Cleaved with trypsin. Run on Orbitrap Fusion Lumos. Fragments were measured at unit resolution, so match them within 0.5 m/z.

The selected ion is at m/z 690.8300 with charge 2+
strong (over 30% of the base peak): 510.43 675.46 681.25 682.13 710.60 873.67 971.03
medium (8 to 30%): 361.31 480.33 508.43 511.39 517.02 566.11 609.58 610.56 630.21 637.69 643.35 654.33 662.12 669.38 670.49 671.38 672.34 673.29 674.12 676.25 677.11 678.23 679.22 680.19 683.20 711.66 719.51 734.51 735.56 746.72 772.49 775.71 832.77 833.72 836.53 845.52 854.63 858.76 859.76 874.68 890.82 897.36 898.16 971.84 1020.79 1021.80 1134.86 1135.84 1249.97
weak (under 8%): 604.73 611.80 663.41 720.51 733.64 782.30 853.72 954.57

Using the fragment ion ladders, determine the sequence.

Since the precursor at m/z 690.8300 has charge 2+, its neutral mass is 1379.645 Da.

Start at 19.018 (water plus a proton) and follow the y series from the C-terminus:
y ion 510.43: +491.41 = residues left unassigned
y ion 609.58: +99.15 = V
y ion 710.60: +101.02 = T
y ion 873.67: +163.07 = Y
y ion 1020.79: +147.12 = F
y ion 1134.86: +114.07 = N
y ion 1249.97: +115.11 = D
From the end of the y ladder to the whole peptide (MH+): 130.68 = M

b ladder from the N-terminus, baseline proton = 1.007:
b ion 361.31: +360.30 = residues left unassigned
b ion 508.43: +147.12 = F
b ion 671.38: +162.95 = Y
b ion 772.49: +101.11 = T

These singly charged ions give only part of the sequence: MDNFYTV<gap 491.41>.

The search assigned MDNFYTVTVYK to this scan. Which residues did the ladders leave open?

491.41 = TVYK (calculated 491.274)
Total: 1379.643 Da calculated, 1379.645 Da from the precursor.

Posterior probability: 0.99
Peak assignments:
y4	510.43
y5	609.58
y6	710.60
y7	873.67
y8	1020.79
y9	1134.86
y10	1249.97
b3	361.31
b4	508.43
b5	671.38
b6	772.49
b5-NH3	654.33
b7-H2O	853.72
b8-H2O	954.57
a4	480.33
parent-H2O 2+	682.13
y4 isotope	511.39
y5 isotope	610.56
y6 isotope	711.66
y7 isotope	874.68
y8 isotope	1021.80
y9 isotope	1135.84